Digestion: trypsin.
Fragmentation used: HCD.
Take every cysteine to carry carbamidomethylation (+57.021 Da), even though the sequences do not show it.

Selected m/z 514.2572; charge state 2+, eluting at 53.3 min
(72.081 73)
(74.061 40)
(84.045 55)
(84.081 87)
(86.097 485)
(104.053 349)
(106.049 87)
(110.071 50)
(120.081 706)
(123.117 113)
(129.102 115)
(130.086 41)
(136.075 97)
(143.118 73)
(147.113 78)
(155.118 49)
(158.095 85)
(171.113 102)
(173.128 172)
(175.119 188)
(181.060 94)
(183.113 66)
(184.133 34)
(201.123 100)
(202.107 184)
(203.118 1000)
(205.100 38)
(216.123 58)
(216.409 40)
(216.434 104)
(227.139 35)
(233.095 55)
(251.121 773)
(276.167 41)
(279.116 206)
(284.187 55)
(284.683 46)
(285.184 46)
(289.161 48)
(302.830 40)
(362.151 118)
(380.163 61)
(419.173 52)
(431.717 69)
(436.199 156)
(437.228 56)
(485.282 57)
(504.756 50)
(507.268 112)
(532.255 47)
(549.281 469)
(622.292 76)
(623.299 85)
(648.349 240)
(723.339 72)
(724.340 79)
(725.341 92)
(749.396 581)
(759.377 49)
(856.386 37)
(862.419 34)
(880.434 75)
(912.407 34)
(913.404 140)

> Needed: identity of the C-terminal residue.
R, arginine.

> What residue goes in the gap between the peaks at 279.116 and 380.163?
Spacing 101.047 -> threonine (T), residue mass 101.048.

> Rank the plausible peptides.
FMTVLCTR
Certainty: near certain

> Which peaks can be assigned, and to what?
72.081 -> V immonium, 74.061 -> T immonium, 86.097 -> L/I immonium, 104.053 -> M immonium, 120.081 -> F immonium, 173.128 -> TV-CO internal, 175.119 -> y1, 183.113 -> TV-H2O internal, 201.123 -> TV internal, 205.100 -> MT-CO internal, 233.095 -> MT internal, 251.121 -> a2, 276.167 -> y2, 279.116 -> b2, 362.151 -> b3-H2O, 380.163 -> b3, 419.173 -> y3-NH3, 431.717 -> y7-H2O++, 436.199 -> y3, 532.255 -> y4-NH3, 549.281 -> y4, 648.349 -> y5, 749.396 -> y6, 862.419 -> y7-H2O, 880.434 -> y7
Apparently also in the isolation window: LGMTDAFGGR (2+), giving 171.113 -> b2, 289.161 -> y3, 507.268 -> y5, 622.292 -> y6, 723.339 -> y7